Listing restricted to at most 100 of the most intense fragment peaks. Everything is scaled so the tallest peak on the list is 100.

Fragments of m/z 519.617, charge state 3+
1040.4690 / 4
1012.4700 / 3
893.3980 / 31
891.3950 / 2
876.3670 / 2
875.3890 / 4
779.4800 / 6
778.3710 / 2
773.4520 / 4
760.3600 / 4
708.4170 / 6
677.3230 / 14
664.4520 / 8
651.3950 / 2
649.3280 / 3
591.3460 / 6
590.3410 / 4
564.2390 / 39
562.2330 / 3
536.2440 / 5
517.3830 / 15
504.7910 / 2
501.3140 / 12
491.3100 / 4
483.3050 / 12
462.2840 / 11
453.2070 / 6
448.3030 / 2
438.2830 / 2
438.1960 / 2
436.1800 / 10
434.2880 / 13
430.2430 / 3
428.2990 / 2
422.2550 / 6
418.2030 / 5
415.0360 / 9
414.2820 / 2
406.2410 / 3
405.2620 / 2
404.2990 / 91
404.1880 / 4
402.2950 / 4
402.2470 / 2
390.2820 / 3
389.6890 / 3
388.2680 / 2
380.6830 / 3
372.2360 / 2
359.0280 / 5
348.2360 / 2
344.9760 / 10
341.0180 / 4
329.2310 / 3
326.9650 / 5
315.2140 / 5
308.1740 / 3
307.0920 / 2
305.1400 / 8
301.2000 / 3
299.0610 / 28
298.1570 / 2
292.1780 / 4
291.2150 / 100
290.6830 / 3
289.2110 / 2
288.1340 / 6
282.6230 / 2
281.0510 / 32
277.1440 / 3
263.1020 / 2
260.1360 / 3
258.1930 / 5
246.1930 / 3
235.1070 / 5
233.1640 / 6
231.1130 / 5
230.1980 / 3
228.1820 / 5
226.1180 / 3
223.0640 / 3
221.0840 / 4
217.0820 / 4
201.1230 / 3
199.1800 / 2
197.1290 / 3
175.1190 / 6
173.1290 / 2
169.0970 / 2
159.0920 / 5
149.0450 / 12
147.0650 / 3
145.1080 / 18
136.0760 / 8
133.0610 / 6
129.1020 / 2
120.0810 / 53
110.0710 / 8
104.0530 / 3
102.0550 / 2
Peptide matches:
* (itraq4)-C(cam)MQLTDFILK(itraq4)	confident, 99%
PTMs: an iTRAQ 4-plex tag on the N-terminus, carbamidomethylation on C1 and an iTRAQ 4-plex tag on K10
Calculated mass: 1555.8346 Da
Bonds covered: 9 of 9
Measured neutral mass: 1555.829 Da
Stretches of unproven order: none
Fragment annotation: 104.0530 [imm(M)], 120.0810 [imm(F)], 145.1080 [cleaved tag], 217.0820 [internal TD], 235.1070 [internal DF-CO], 263.1020 [internal DF], 277.1440 [a1+], 291.2150 [y1+], 305.1400 [b1+], 404.2990 [y2+], 436.1800 [b2+], 517.3830 [y3+], 536.2440 [a3+], 564.2390 [b3+], 649.3280 [a4+], 664.4520 [y4+], 677.3230 [b4+], 760.3600 [b5-H2O+], 778.3710 [b5+], 779.4800 [y5+], 875.3890 [b6-H2O+], 876.3670 [b6-NH3+], 893.3980 [b6+], 1012.4700 [a7+], 1040.4690 [b7+]

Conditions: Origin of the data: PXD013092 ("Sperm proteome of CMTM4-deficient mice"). In terms of species, the sample is from Mus musculus. Experimental condition: material: sperm; itraq mix: Cmtm4 knockout and wild type. Peptides were produced with trypsin as the protease. Instrument: Q Exactive.